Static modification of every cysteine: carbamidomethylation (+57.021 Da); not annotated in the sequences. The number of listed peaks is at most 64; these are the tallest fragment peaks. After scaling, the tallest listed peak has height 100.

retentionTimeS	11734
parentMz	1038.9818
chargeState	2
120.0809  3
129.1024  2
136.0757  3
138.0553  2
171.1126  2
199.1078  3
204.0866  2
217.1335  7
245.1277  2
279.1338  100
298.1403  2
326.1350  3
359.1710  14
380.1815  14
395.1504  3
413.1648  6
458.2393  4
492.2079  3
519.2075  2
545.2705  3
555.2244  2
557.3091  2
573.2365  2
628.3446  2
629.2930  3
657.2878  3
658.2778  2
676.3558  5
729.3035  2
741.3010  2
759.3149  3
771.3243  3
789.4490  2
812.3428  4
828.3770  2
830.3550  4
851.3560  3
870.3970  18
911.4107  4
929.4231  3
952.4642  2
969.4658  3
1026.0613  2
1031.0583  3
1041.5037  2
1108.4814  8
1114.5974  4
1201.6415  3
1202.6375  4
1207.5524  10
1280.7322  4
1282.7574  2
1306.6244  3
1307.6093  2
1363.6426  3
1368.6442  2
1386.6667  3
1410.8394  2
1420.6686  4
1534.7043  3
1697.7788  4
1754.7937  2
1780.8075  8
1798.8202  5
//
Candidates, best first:
* [Gln->pyro-Glu]-QDVSPFNVVAWHGNYTPY: secure
Intensity explained: 73%
Source protein: Homogentisate 1,2-dioxygenase (HGD, Q93099)
Position in protein: 258-275
Observed mass: 2075.949 Da
Residues the ladder does not order: Q1-V3, P5-F6, A10-H12, P17-Y18
Fragment annotation: 120.0809 -> imm F, 136.0757 -> imm Y, 171.1126 -> int. VA, 199.1078 -> int. TP, 217.1335 -> int. PF-CO, 245.1277 -> int. PF, 279.1338 -> y2, 298.1403 -> a3, 326.1350 -> b3, 359.1710 -> int. PFN, 380.1815 -> y3, 413.1648 -> b4, 458.2393 -> int. PFNV, 492.2079 -> b5-H2O, 557.3091 -> int. PFNVV, 628.3446 -> int. PFNVVA, 629.2930 -> a6, 657.2878 -> b6, 771.3243 -> b7, 870.3970 -> b8, 969.4658 -> b9, 1108.4814 -> y9, 1207.5524 -> y10, 1306.6244 -> y11, 1363.6426 -> b12, 1420.6686 -> b13, 1534.7043 -> b14, 1697.7788 -> b15, 1780.8075 -> b16-H2O, 1798.8202 -> b16

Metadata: The sample derives from Homo sapiens. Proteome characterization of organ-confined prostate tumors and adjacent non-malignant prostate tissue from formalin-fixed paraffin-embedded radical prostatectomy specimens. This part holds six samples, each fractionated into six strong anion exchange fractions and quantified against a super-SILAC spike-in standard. Recorded for this sample: material: prostate tissue, FFPE radical prostatectomy; extract: whole cell protein extract, FASP digest; method: super-SILAC spike-in, SAX fractionation, Q Exactive. Ion dissociation was performed by HCD.